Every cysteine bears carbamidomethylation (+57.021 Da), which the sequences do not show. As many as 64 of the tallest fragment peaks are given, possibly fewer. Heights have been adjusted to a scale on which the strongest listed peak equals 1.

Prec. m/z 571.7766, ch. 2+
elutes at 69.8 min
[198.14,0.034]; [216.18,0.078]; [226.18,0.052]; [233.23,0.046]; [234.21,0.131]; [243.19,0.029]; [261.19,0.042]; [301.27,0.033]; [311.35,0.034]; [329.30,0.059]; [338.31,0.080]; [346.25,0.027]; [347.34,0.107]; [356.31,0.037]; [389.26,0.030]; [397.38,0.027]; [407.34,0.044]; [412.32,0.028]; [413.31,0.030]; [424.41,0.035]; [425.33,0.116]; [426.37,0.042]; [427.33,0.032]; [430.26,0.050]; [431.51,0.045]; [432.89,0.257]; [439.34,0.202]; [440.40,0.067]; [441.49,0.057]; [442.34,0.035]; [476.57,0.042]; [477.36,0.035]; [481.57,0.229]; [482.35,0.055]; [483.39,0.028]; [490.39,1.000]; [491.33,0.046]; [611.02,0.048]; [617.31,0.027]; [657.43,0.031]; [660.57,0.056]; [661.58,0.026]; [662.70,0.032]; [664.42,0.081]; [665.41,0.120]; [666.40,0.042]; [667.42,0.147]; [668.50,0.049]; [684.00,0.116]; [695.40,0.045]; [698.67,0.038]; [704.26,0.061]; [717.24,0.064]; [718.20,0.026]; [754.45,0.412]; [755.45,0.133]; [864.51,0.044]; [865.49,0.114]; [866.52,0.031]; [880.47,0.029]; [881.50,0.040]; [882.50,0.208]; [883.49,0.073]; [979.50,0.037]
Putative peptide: YPQSLDTYR - 0.99
Monoisotopic mass: 1141.5404 Da
Precursor mass error: -1.5 ppm
Share of listed intensity explained: 55%
Backbone bonds with an ion: 6 of 8
Organism: Bdellovibrio bacteriovorus
Neutral mass: 1141.539 Da
Residues the ladder does not order: L5-D6, Y8-R9
Ions assigned:
[198.14,0.034] (?); [216.18,0.078] (?); [226.18,0.052] (?); [233.23,0.046] (a2); [234.21,0.131] (?); [243.19,0.029] (b2-H2O); [261.19,0.042] (b2); [301.27,0.033] (?); [311.35,0.034] (?); [329.30,0.059] (?); [338.31,0.080] (y2); [346.25,0.027] (?); [347.34,0.107] (?); [356.31,0.037] (?); [389.26,0.030] (b3); [397.38,0.027] (?); [407.34,0.044] (?); [412.32,0.028] (?); [413.31,0.030] (?); [424.41,0.035] (?); [425.33,0.116] (?); [426.37,0.042] (?); [427.33,0.032] (?); [430.26,0.050] (?); [431.51,0.045] (?); [432.89,0.257] (y7-H2O²⁺); [439.34,0.202] (y3); [440.40,0.067] (y3 iso1); [441.49,0.057] (?); [442.34,0.035] (?); [476.57,0.042] (?); [477.36,0.035] (?); [481.57,0.229] (?); [482.35,0.055] (?); [483.39,0.028] (?); [490.39,1.000] (y8²⁺); [491.33,0.046] (?); [611.02,0.048] (?); [617.31,0.027] (?); [657.43,0.031] (?); [660.57,0.056] (?); [661.58,0.026] (?); [662.70,0.032] (?); [664.42,0.081] (?); [665.41,0.120] (?); [666.40,0.042] (?); [667.42,0.147] (y5); [668.50,0.049] (y5 iso1); [684.00,0.116] (?); [695.40,0.045] (?); [698.67,0.038] (?); [704.26,0.061] (?); [717.24,0.064] (?); [718.20,0.026] (?); [754.45,0.412] (y6); [755.45,0.133] (y6 iso1); [864.51,0.044] (y7-H2O); [865.49,0.114] (y7-NH3); [866.52,0.031] (y7-NH3 iso1); [880.47,0.029] (?); [881.50,0.040] (?); [882.50,0.208] (y7); [883.49,0.073] (y7 iso1); [979.50,0.037] (y8)

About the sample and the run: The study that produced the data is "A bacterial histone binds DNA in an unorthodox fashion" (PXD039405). Sample conditions: organism: Bdellovibrio bacteriovorus; material: cells; extract: sucrose gradient top fraction (soluble cytosolic proteins); method: LTQ Orbitrap Velos, CID, 120 min stepped gradient. Proteins were cut into peptides with trypsin. Fragmentation = CID. Expect fragment mass errors of up to 0.5 m/z.